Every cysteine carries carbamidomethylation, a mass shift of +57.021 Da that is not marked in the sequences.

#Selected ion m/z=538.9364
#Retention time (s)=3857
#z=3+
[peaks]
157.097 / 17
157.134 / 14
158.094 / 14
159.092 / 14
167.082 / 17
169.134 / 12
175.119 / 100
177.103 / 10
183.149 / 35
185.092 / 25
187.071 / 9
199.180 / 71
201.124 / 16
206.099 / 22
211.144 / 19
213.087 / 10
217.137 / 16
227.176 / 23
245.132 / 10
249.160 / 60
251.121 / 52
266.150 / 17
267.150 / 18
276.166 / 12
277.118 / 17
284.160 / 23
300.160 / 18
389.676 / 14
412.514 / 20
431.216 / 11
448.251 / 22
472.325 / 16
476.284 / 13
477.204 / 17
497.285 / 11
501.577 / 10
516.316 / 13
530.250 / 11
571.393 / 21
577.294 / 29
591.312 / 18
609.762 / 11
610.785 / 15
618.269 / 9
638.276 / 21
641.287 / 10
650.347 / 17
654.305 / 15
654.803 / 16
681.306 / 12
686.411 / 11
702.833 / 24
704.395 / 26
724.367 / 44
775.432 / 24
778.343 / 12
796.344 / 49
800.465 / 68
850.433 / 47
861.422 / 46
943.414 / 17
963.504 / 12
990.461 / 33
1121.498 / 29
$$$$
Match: LPPSVMEHFETATR
Match probability: 0.99
Mods: none
Share of listed intensity explained: 36%
Backbone bonds with an ion: 11 of 13
Measured neutral mass: 1613.787 Da
Peptide ends: one end was not made by the enzyme
Residues whose order the peaks leave open: L1-P2, T11-A12
What each peak is: 175.119 -> y1, 861.422 -> y7, 724.367 -> y6, 183.149 -> a2, 990.461 -> y8, 577.294 -> y5, 1121.498 -> y9, 702.833 -> y12^2+, 284.160 -> internal PSV, 448.251 -> y4, 211.144 -> b2, 266.150 -> internal PSV-H2O, 654.803 -> y11^2+ iso1, 610.785 -> y10^2+, 654.305 -> y11^2+, 158.094 -> y1-NH3, 476.284 -> b5-H2O, 681.306 -> internal PSVMEH, 276.166 -> y2, 431.216 -> y7^2+

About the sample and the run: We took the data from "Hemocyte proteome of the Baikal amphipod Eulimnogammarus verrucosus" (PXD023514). Experimental condition: organism: Eulimnogammarus verrucosus; material: hemocytes. The proteins had been digested by trypsin. Instrument for these spectra: Q Exactive.